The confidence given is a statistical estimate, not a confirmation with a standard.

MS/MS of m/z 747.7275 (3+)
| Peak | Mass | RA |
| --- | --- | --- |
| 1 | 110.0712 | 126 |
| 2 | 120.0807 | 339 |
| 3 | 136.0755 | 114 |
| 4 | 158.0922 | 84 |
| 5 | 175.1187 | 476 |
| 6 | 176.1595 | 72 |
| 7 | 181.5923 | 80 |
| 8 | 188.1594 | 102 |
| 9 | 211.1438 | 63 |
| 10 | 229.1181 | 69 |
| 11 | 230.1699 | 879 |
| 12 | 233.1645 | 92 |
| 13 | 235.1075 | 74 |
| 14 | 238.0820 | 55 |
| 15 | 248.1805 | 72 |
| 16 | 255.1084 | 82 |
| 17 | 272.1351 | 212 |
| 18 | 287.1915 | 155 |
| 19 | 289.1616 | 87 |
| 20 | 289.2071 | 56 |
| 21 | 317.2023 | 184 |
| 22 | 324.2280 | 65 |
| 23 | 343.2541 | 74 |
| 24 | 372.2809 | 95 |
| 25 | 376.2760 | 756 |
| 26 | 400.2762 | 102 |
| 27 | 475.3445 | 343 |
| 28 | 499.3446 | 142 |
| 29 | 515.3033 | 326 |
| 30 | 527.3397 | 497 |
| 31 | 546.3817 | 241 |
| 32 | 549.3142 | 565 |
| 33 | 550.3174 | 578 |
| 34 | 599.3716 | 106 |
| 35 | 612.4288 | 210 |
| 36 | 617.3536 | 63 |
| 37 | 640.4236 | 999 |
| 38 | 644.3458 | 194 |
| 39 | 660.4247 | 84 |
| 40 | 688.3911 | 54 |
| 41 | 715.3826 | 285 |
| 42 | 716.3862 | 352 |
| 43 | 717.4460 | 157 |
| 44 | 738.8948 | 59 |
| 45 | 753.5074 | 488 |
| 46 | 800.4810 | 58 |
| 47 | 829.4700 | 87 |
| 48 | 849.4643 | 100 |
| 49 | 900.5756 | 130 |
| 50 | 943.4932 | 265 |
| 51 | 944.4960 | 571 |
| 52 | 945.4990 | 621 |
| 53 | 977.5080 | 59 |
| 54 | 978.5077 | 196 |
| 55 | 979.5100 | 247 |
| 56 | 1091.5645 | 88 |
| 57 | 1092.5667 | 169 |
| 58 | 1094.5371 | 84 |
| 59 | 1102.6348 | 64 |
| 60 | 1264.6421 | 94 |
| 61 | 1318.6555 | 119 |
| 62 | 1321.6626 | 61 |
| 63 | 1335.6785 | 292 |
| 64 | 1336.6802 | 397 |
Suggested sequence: [TMT6plex]-SPLIIFSDC[Carbamidomethyl]DM[Oxidation]GNAVK[TMT6plex] (almost certain)
Molecular formula: C92[13C]8H163N21[15N]2O30S2
Error: +0.9 ppm
From protein: 4-trimethylaminobutyraldehyde dehydrogenase (ALDH9A1, Q29228)
Taxon: Sus scrofa
Annotated peaks: 640.42 = b4, 230.17 = tag ion, 376.28 = y1, 527.34 = b3, 753.51 = b5, 475.34 = y2, 120.08 = imm F, 979.51 = y7, 546.38 = y3, 612.43 = a4, 317.20 = b1, 717.45 = y5, 499.34 = a3, 900.58 = b6, 660.42 = y4, 324.23 = internal PLI, 1102.63 = b8, 800.48 = y6-CH4SO, 289.21 = a1
Likely co-fragmented peptide: [TMT6plex]-GLDEAIDFINR/2 at m/z 746.40, with 175.12 = y1, 289.16 = y2, 400.28 = b2, 515.30 = b3, 549.31 = y4, 644.35 = b4, 715.38 = b5, 943.49 = b7, 977.51 = y8

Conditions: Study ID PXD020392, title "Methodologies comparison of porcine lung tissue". Sample organism: Sus scrofa domesticus. Sample details: material: lung tissue; tmt mix: control and hydrogen sulfide inhalation lung samples; fraction: fraction 4. Cleaved with trypsin. Precursors were fragmented using HCD; instrument: Orbitrap Fusion Lumos.